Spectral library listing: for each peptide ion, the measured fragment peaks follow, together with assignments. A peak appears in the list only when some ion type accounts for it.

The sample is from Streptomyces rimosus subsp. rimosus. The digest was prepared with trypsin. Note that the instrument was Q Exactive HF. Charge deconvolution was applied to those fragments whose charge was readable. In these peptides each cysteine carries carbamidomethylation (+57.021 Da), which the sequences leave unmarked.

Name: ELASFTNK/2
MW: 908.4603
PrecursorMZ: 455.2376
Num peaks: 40
74.061 7 imm T
84.045 14 imm E-H2O
84.082 16 imm K-NH3
86.097 79 imm L/I
87.056 4 imm N
102.056 19 a1
120.081 34 imm F
129.103 44 y1-H2O
130.087 11 y1-NH3
131.082 21 internal AS-CO
141.066 14 internal AS-H2O
147.113 23 y1
157.134 5 internal LA-CO
159.077 18 internal AS
185.128 4 internal LA
207.113 13 internal SF-CO
215.140 100 a2
216.099 5 internal TN
221.129 3 internal FT-CO
225.124 19 b2-H2O
231.113 4 internal FT-H2O
235.108 11 internal SF
243.133 16 b2
244.130 14 y2-NH3
249.124 9 internal FT
261.156 43 y2
296.161 10 b3-H2O
318.145 5 internal SFT-H2O
336.157 5 internal SFT
344.194 4 y3-H2O
345.181 6 y3-NH3
362.204 54 y3
383.194 4 b4-H2O
491.263 5 y4-H2O
492.250 4 y4-NH3
509.273 42 y4
578.298 5 y5-H2O
596.305 56 y5
650.318 4 y6-NH3
667.342 61 y6
Reliability: 0.99

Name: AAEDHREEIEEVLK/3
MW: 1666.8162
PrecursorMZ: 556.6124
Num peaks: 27
115.087 60 a2
129.103 53 y1-H2O
130.087 42 y1-NH3
143.082 40 b2
147.113 56 y1
173.092 6 internal AE-CO
185.165 8 internal VL-CO
201.086 5 internal AE
213.160 7 internal VL
242.187 5 y2-H2O
259.093 4 internal EE
260.197 33 y2
359.268 8 y3
488.309 4 y4
646.283 10 b11-H2O++
938.400 24 b8
1023.493 16 a9
1051.482 11 b9
1144.627 5 y9
1180.527 44 b10
1281.691 75 y10
1309.568 100 b11
1396.710 29 y11
1408.642 11 b12
1507.745 30 y12-H2O
1525.755 50 y12
1596.793 77 y13
Reliability: 0.99

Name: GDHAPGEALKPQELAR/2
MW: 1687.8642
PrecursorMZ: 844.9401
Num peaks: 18
175.119 6 y1
209.103 5 internal HA
292.105 8 b3-H2O
310.116 38 b3
353.157 8 a4
355.160 1 internal PQE
363.144 4 b4-H2O
381.153 24 b4
690.392 4 y13++
713.400 13 y6
758.927 3 y14++
841.487 3 y7
848.387 3 b9
954.580 2 y8
1025.623 5 y9
1291.726 2 y12-NH3
1308.733 100 y12
1379.776 4 y13
Reliability: 0.99

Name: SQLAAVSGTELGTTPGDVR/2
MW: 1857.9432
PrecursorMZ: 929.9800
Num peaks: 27
175.119 16 y1
185.129 6 internal LA
216.098 47 b2
242.150 12 internal QL
256.165 11 internal LAA
274.188 69 y2
312.154 6 b3-NH3
313.187 15 internal QLA
329.182 31 b3
355.234 7 internal LAAV
382.209 6 b4-H2O
400.220 15 b4
453.247 11 b5-H2O
471.256 22 b5
526.258 6 y5-NH3
570.328 6 b6
644.335 13 y6
802.406 32 y8
915.490 23 y9
1044.534 9 y10
1145.582 10 y11
1202.604 43 y12
1271.627 9 y13-H2O
1289.635 100 y13
1388.704 42 y14
1459.740 34 y15
1530.777 21 y16
Reliability: 0.99

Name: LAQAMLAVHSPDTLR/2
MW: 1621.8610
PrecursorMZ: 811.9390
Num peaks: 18
157.132 10 a2
175.119 58 y1
185.128 12 b2
271.139 12 internal AQA
285.193 23 a3
313.187 48 b3
316.170 10 internal AML
384.225 20 b4
389.250 20 y3
601.332 24 y5
628.344 11 b6
688.361 50 y6
825.422 100 y7
924.487 53 y8
995.532 59 y9
1108.611 46 y10
1239.661 27 y11
1310.675 43 y12
Reliability: 0.99